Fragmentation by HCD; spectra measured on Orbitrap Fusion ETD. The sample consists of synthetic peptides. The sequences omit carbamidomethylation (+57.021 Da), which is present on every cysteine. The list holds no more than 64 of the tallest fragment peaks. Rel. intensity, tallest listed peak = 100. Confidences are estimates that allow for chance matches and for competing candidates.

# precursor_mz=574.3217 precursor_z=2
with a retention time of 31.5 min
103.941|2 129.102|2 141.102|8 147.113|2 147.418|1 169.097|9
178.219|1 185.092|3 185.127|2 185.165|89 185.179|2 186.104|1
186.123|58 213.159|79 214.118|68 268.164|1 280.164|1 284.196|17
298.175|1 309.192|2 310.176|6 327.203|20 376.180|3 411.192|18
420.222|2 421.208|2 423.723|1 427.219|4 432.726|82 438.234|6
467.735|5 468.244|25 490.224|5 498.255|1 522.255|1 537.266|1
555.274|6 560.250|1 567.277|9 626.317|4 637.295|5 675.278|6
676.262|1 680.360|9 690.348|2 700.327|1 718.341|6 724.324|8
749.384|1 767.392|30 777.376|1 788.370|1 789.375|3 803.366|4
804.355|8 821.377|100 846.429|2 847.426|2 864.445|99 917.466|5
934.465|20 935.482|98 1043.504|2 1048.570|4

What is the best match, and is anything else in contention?
VIAPSLEQYK 0.99

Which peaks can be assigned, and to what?
y(1)-H2O = 129.102 | internal-AP-CO = 141.102 | y(1) = 147.113 | internal-AP = 169.097 | internal-PS = 185.092 | internal-IA = 185.127 | a(2) = 185.165 | b(2) = 213.159 | internal-PSL-H2O = 280.164 | b(3) = 284.196 | internal-PSL = 298.175 | y(2) = 310.176 | y(3)-H2O = 420.222 | y(3)-NH3 = 421.208 | y(7)-H2O²⁺ = 423.723 | internal-PSLE = 427.219 | y(7)²⁺ = 432.726 | y(3) = 438.234 | y(8)²⁺ = 468.244 | internal-PSLEQ = 555.274 | y(4) = 567.277 | y(5) = 680.360 | internal-PSLEQY = 718.341 | y(6)-H2O = 749.384 | y(6) = 767.392 | y(7)-H2O = 846.429 | y(7)-NH3 = 847.426 | y(7) = 864.445 | y(8)-H2O = 917.466 | y(8) = 935.482 | y(9) = 1048.570

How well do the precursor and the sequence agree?
From the calculated m/z, 574.3215, an error of +0.3 ppm follows.

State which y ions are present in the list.
y1, y2, y3, y4, y5, y6, y7, y8 and y9.